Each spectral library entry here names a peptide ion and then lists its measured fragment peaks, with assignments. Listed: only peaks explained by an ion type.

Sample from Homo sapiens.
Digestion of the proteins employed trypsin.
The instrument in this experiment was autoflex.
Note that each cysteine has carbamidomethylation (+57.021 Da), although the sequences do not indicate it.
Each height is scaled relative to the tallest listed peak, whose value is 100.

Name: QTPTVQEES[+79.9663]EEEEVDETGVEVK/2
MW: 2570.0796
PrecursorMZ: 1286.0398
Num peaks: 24
357.2118 18 y3-H2O+
375.2233 33 y3+
387.1492 13 internal QEE
411.1840 42 b4-NH3+
510.2563 52 b5-NH3+
527.2843 17 b5+
531.3066 45 y5+
555.2739 18 internal PTVQE
632.3528 57 y6+
638.3134 25 b6-NH3+
743.3884 18 y7-H2O+
761.3983 26 y7+
767.3490 36 b7-NH3+
876.4285 100 y8+
896.3968 18 b8-NH3+
973.9222 11 y17-H3PO4++
974.4152 18 y17-H3PO4++ iso1
975.4937 38 y9+
1022.9078 13 y17++
1072.4349 10 y18++
1104.5391 40 y10+
1122.5022 17 y20-H3PO4++
1171.4897 28 y20++
1233.5857 19 y11+
How sure: firm

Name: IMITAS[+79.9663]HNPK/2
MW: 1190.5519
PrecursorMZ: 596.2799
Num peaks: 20
217.1370 23 a2+
245.1323 13 b2+
358.2120 5 b3+
368.6995 12 b7-H3PO4++
425.2278 19 y8-H3PO4++
465.7134 6 y8-NH3++
474.2169 12 y8++
490.7517 10 y9-H3PO4++
539.7372 17 y9++
547.2933 56 precursor-H3PO4++
635.3209 23 y6-H3PO4+
662.2598 10 y5+
733.2939 19 y6+
736.3685 100 b7-H3PO4+
834.3448 51 b7+
849.4568 94 y8-H3PO4+
947.4333 47 y8+
980.4848 13 y9-H3PO4+
981.4893 14 y9-H3PO4+ iso1
1078.4817 6 y9+
How sure: firm

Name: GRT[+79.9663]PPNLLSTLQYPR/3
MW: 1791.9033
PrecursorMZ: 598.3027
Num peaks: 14
314.2049 10 internal LLS
408.6983 10 b7++
435.2383 19 y3+
510.2869 8 b10-H3PO4++
546.2633 11 y4-NH3+
563.2947 34 y4+
605.3073 11 b6-H3PO4+
676.3734 24 y5+
703.3026 19 b6+
718.3988 16 b7-H3PO4+
777.4210 55 y6+
788.3767 15 a7+
816.3734 64 b7+
864.4570 100 y7+
How sure: firm